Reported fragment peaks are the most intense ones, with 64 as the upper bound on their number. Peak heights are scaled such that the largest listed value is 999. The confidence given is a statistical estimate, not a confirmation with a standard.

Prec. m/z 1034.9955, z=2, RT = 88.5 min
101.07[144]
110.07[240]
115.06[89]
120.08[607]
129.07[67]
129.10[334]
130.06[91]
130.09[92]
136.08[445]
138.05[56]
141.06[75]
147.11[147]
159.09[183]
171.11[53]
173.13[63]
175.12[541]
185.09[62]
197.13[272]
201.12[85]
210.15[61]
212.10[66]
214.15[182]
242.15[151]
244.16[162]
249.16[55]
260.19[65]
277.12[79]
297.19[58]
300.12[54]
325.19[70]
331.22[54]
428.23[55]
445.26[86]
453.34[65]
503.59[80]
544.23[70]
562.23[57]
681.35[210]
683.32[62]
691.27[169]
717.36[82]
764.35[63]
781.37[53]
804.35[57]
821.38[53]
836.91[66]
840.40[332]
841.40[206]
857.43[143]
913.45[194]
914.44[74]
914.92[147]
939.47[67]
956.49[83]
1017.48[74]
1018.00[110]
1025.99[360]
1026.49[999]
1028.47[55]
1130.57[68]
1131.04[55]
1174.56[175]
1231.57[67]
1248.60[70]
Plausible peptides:
* QLCSFEIYEVPWENRR	99%
Mass error: -3.5 ppm
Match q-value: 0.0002
Observed mass: 2067.976 Da
Residues the ladder does not order: Q1-L2, C3-E6, Y8-E9, P11-E13
Ions assigned: precursor-NH3 2+ 1026.49, immonium F 120.08, y1 175.12, immonium Y 136.08, precursor-H2O 2+ 1025.99, y6-NH3 840.40, internal VP 197.13, y10 2+ 681.35, immonium W 159.09, a2 214.15, b6-NH3 691.27, b2 242.15, a1 101.07, y6 857.43, y3 445.26, y7 956.49, internal FE 277.12, y14 2+ 914.44, y9 1248.60, y7-NH3 939.47, y9-NH3 1231.57, internal PWENR 683.32, b5-NH3 562.23, b7-NH3 804.35, y3-NH3 428.23, y2 331.22, b7 821.38

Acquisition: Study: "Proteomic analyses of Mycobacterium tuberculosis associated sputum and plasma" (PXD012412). Species in the dataset: Mycobacterium tuberculosis and Homo sapiens. Sample conditions: extract: FASP tryptic digest. Protease for the digest: trypsin. MS2 spectra: HCD, acquired on Q Exactive.